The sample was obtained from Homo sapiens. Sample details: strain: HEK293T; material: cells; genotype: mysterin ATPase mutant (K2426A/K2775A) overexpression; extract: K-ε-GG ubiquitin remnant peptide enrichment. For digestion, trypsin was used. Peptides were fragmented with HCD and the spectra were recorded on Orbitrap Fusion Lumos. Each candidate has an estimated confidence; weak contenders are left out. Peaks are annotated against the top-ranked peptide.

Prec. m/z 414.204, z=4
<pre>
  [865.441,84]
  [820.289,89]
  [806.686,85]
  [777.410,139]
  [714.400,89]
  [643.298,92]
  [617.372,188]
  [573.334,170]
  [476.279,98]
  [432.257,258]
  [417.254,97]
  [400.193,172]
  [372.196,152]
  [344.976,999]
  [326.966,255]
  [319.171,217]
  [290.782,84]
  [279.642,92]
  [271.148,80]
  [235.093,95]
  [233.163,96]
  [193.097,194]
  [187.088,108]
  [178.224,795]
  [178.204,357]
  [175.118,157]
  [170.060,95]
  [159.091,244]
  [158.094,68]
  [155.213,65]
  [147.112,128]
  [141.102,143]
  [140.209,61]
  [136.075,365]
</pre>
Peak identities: 136.075 immonium Y | 158.094 y1-NH3+ | 159.091 immonium W | 175.118 y1+ | 271.148 b2+ | 372.196 a3+ | 400.193 b3+ | 417.254 y2+ | 617.372 y4+ | 643.298 b5+ | 777.410 y5+
Candidate peptides: {"RNEWGYAC[+57.0215]SLK[+114.0429]R": "confident"}
Mods: carbamidomethylation on C8 and a diglycine remnant of ubiquitin on K11; Bond coverage: 7 of 11; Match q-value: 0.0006; Protein: Kelch-like protein 26 (KLHL26, Q53HC5)